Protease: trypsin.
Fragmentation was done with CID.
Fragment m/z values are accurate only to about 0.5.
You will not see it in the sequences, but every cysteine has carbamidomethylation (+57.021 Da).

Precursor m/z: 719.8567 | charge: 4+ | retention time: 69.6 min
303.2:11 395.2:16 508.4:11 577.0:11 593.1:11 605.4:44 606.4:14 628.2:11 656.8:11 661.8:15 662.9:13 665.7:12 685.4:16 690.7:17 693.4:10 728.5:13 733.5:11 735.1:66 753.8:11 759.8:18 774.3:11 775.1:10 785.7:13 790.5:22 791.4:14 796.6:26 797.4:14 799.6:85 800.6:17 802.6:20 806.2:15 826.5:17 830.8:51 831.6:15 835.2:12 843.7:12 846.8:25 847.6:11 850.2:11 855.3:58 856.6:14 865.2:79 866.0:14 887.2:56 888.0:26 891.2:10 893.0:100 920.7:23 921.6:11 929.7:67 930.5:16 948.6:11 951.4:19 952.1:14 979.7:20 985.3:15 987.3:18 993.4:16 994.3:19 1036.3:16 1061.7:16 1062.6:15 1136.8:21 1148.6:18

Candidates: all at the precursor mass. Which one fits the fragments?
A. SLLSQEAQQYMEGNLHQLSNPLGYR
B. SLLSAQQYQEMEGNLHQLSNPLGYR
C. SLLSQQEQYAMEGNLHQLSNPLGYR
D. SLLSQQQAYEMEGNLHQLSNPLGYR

Option B. b and y ions with a match: 19 for A, 25 for B, 18 for C and 21 for D.

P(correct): 99%
Annotated peaks:
ion	m/z
y_3	395.2
y_4	508.4
y_5	605.4
y_7	806.2
y_10²⁺	593.1
y_13²⁺	735.1
y_14²⁺	799.6
y_15²⁺	865.2
y_16²⁺	929.7
y_17²⁺	993.4
y_22³⁺	855.3
y_23³⁺	893.0
b_7	728.5
b_10	1148.6
b_13²⁺	733.5
b_17²⁺	979.7
b_18²⁺	1036.3
b_20²⁺	1136.8
b_14²⁺ or y_14-H2O²⁺	790.5
y_5 M+1	606.4